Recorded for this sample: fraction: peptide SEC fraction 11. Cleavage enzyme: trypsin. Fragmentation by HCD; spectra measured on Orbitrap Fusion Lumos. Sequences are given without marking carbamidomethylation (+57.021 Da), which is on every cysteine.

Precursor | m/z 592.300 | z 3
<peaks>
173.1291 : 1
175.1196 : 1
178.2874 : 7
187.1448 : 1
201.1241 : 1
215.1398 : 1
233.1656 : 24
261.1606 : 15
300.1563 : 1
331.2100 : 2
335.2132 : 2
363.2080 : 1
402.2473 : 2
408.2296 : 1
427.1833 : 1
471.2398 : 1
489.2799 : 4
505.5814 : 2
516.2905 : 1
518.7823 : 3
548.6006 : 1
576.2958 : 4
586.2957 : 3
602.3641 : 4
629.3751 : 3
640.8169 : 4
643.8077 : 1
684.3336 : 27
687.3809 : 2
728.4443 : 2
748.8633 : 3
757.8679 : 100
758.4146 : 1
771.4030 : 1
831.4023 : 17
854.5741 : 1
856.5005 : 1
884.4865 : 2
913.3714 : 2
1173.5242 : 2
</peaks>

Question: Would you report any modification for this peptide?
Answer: The answer is no.

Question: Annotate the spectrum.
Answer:
internal LS-28: 173.13
y1: 175.12
internal LS: 201.12
a2: 233.17
b2: 261.16
y3: 331.21
y4: 402.25
b3: 408.23
y5: 489.28
y13(3+): 505.58
y9(2+): 518.78
y10(2+): 576.30
prec-18(3+): 586.30
y6: 602.36
y11(2+): 640.82
b10(2+): 643.81
y12(2+): 684.33
y13-18(2+): 748.86
y13(2+): 757.87
y14(2+): 831.40
b9: 1173.52

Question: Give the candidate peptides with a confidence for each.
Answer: LFFSEDRYDLSAVGR, probability 99%